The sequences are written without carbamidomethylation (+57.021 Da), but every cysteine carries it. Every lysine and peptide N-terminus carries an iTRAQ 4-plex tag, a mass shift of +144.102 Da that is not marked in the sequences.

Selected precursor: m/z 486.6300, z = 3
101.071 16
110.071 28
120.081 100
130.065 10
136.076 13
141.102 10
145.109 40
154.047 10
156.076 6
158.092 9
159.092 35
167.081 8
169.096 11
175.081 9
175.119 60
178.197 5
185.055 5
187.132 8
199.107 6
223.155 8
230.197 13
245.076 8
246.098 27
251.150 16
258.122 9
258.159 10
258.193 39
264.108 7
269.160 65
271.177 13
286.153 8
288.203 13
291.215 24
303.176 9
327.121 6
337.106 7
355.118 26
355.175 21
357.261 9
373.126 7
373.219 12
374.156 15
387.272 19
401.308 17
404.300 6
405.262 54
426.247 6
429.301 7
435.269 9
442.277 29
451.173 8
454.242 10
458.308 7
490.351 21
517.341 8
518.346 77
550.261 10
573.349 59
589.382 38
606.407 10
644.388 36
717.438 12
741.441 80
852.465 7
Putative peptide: IFIAQPAWVLR
Probability correct: 0.99
Could also be: none
Modified residues: only the fixed ones | Mass error: +0.4 ppm | Share of listed intensity explained: 63% | Bond coverage: 10 of 10 | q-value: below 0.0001 | Species: Mus musculus
Peaks accounted for: {"101.071": "Imm-Q", "120.081": "Imm-F", "141.102": "internal-PA-CO", "145.109": "cleaved tag", "158.092": "y1-NH3", "159.092": "Imm-W", "169.096": "internal-PA", "175.119": "y1", "230.197": "a1", "258.122": "internal-AW", "258.159": "internal-WV-CO", "258.193": "b1", "271.177": "y2-NH3", "286.153": "internal-WV", "288.203": "y2", "355.175": "internal-PAW", "387.272": "y3", "405.262": "b2", "454.242": "internal-PAWV", "490.351": "a3", "518.346": "b3", "573.349": "y4", "589.382": "b4", "644.388": "y5", "717.438": "b5", "741.441": "y6", "852.465": "y7-NH3"}

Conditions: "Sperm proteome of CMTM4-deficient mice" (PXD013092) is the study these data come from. The material is from Mus musculus. Recorded for this sample: material: sperm; itraq mix: Cmtm4 knockout and wild type. Protein cleavage by trypsin. For these measurements the instrument was Q Exactive.